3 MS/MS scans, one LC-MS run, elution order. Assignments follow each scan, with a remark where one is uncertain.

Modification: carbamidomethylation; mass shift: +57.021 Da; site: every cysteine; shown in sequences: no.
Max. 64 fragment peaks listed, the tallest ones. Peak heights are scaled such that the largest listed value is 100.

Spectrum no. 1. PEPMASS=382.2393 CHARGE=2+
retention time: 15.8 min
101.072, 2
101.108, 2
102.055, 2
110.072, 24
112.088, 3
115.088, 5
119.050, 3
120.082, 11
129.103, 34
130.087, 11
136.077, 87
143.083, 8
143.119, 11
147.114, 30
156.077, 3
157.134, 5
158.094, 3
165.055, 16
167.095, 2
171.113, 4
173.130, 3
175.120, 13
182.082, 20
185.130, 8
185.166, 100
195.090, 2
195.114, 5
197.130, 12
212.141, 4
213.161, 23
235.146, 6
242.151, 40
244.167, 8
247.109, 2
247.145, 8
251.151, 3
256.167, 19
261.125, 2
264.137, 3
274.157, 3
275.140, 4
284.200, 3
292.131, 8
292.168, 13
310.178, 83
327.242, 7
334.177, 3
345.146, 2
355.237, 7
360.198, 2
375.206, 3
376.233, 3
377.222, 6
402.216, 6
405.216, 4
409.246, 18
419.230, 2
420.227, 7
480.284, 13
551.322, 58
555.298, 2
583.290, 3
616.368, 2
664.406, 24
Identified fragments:
- 101.108: Imm-K
- 115.088: internal AA-CO
- 129.103: y(1)-H2O
- 130.087: y(1)-NH3
- 136.077: Imm-Y
- 143.083: internal AA
- 143.119: internal AV-CO
- 147.114: y(1)
- 157.134: internal LA-CO
- 171.113: internal AV
- 185.130: internal LA
- 185.166: a(2)
- 213.161: b(2)
- 242.151: internal AAV
- 256.167: internal LAA
- 284.200: b(3)
- 292.168: y(2)-H2O
- 310.178: y(2)
- 327.242: a(4)
- 334.177: internal AVY
- 355.237: b(4)
- 405.216: internal AAVY
- 409.246: y(3)
- 480.284: y(4)
- 551.322: y(5)
- 664.406: y(6)
Proposed sequence: VLAAVYK (very likely, 95%)
Theoretical neutral mass: 762.4640 Da; Precursor error: +0.1 ppm

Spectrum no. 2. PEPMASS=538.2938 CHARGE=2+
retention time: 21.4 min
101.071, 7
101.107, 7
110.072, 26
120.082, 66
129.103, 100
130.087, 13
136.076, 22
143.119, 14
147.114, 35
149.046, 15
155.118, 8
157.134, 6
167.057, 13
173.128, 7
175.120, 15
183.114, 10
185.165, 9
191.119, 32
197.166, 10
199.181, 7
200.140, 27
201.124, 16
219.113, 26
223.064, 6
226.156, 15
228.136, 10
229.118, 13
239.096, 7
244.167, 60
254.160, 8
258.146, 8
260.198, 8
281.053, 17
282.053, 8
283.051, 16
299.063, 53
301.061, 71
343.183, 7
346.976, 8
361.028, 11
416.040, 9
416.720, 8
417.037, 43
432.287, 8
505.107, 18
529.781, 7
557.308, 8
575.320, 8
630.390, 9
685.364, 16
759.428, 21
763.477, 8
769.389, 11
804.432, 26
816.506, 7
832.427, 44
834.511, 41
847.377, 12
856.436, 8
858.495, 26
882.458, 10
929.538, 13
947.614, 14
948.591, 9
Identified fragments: none
Proposed sequence: unassigned

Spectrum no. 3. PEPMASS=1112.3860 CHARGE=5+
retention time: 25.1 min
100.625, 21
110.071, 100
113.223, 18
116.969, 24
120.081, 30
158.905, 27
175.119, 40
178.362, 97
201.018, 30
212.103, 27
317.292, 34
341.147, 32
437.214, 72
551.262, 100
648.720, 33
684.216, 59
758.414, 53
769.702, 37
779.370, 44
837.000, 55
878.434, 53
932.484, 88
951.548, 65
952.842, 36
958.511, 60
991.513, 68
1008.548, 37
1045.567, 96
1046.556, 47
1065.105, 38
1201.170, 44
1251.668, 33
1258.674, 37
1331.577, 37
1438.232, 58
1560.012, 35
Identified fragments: none
Proposed sequence: no reliable match

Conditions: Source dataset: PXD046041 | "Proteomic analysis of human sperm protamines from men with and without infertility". The sample analysed here came from Homo sapiens. Recorded for this sample: material: sperm; extract: acid-extracted protamines, gel bands of protamine 1 and 2. Digestion was done with trypsin. Recorded on Orbitrap Fusion Lumos.